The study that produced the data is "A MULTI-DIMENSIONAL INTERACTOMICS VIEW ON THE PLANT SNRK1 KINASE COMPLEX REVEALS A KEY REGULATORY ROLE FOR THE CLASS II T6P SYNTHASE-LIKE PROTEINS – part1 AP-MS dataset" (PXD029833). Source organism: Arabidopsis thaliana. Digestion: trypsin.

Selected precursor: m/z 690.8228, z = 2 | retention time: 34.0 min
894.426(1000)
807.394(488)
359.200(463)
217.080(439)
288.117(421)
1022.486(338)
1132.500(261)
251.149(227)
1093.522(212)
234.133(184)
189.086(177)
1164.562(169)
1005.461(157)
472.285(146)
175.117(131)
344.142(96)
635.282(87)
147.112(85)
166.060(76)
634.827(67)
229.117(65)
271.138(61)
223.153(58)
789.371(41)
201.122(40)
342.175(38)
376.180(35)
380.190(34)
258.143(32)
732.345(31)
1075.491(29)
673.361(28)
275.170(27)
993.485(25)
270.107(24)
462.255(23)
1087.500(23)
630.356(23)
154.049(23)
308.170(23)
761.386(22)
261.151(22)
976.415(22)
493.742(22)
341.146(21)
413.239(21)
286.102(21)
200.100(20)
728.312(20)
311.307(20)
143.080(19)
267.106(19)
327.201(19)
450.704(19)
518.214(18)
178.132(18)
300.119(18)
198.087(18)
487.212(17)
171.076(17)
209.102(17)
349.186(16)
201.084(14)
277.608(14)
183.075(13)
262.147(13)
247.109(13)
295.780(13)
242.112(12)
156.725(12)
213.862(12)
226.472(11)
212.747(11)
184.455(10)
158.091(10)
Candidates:
  SEAAQSN(+0.98)GYLPSR - strong
Modifications: deamidation on N7; Elemental formula: C57H89N17O23; Explained intensity: 68%; Bond coverage: 9 of 12; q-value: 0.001; Measured neutral mass: 1379.631 Da; Residues whose order the peaks leave open: S1-E2, N7-Y9
Identified fragments:
int AA: 143.080
y1-17: 158.091
y1: 175.117
int EA-18: 183.075
a2: 189.086
int AQ: 200.100
int EA: 201.084
b2: 217.080
y2: 262.147
b3-18: 270.107
int AAQ: 271.138
b3: 288.117
b4-18: 341.146
y3-17: 342.175
y3: 359.200
y4: 472.285
b5: 487.212
y7: 807.394
y8: 894.426
y9-17: 1005.461
y9: 1022.486
y10: 1093.522
y11: 1164.562